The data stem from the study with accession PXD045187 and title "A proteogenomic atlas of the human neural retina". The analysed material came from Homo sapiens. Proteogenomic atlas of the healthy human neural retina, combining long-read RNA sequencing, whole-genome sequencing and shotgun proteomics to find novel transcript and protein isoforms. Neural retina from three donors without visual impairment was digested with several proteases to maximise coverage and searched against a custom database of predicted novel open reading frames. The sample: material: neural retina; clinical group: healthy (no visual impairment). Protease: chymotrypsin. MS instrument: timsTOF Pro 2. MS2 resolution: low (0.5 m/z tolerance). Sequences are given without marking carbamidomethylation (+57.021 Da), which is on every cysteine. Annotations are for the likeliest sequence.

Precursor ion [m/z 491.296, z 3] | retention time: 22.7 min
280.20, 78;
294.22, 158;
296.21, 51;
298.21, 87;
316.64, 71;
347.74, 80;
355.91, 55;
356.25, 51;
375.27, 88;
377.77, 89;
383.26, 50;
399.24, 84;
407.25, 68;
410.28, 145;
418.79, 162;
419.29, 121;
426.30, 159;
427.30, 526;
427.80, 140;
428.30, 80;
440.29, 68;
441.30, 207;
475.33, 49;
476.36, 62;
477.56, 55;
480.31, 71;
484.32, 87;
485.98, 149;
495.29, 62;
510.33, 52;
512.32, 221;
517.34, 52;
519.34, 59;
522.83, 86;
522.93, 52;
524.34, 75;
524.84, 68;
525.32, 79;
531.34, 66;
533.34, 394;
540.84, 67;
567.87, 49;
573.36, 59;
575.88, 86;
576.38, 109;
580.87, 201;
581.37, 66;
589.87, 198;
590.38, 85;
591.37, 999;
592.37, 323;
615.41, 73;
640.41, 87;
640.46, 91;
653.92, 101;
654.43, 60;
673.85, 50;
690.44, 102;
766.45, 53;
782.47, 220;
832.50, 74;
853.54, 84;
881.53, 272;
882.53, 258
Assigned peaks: y2 +KF 294.22, y3 +I 407.25, y5 +PS 591.37, y5 2+ 296.21, y6 +V 690.44, y8 +AA 832.50, y11 2+ +RIK 615.41, b3 +NQR 399.24, b4 +I 512.32, b5 +K 640.46, b7 +AA 782.47, b8 +V 881.53, b8 2+ 441.30, b10 2+ +PS 533.34, b11 2+ +I 589.87, b12 2+ +K 653.92, y4-H2O 476.36, y5-H2O 573.36, b4-NH3 495.29, b11-H2O 2+ 580.87, a4 484.32, y5 M+1 592.37
Candidates:
- NQRIKAAVPSIKF, probability 99%
Molecular formula: C67H114N20O17
Calculated mass: 1470.8671 Da
Bond coverage: 9 of 12
Protein match: Phosphoglycerate kinase 1 (PGK1, P00558)
Protein positions: 37-49
Specificity: one end was not made by the enzyme
Order taken from the database: N1-Q2, P9-S10